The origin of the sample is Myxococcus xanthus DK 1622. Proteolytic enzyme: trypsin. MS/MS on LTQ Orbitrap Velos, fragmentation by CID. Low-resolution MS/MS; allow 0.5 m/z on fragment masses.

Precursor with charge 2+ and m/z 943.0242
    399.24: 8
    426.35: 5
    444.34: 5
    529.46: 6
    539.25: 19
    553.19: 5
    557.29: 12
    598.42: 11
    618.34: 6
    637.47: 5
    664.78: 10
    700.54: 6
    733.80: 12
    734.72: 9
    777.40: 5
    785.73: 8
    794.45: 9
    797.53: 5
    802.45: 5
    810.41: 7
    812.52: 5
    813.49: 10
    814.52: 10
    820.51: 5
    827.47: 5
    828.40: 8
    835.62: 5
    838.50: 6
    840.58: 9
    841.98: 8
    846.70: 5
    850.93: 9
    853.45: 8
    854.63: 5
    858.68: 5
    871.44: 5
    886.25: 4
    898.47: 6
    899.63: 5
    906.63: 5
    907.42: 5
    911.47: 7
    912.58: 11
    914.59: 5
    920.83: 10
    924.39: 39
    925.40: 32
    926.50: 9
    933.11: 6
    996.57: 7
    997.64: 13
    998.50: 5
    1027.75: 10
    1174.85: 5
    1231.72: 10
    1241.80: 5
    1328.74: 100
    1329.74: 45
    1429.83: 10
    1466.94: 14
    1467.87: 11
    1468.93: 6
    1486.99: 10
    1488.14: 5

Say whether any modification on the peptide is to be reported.
No, there is none to report.

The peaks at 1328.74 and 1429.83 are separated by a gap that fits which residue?
The distance between the peaks is 101.09, which fits the residue mass of threonine (T), 101.05.

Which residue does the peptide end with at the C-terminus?
The residue is lysine (K).

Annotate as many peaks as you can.
598.42 (y6) | 813.49 (y8 +TN) | 912.58 (y9 +V) | 1027.75 (y10 +D) | 1231.72 (y12 +GF) | 1328.74 (y13 +P) | 664.78 (y13^2) | 1429.83 (y14 +T) | 1486.99 (y15 +G) | 794.45 (y16^2 +T) | 850.93 (y17^2 +L) | 399.24 (b4) | 557.29 (b6 +GT) | 841.98 (y17-H2O^2) | 539.25 (b6-H2O) | 840.58 (b9-H2O) | 529.46 (a6) | 1329.74 (y13 isotope) | 1488.14 (y15 isotope)

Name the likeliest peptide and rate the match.
AILTGTPGFDVTNPAVLAK (confidence 99%)

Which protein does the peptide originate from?
Epoxide hydrolase (MXAN_1644, Q1DBS7), residues 174 to 192.

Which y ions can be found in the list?
y6, y8, y9, y10, y12, y13, y14, y15, y16 and y17.

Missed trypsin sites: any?
No missed cleavages.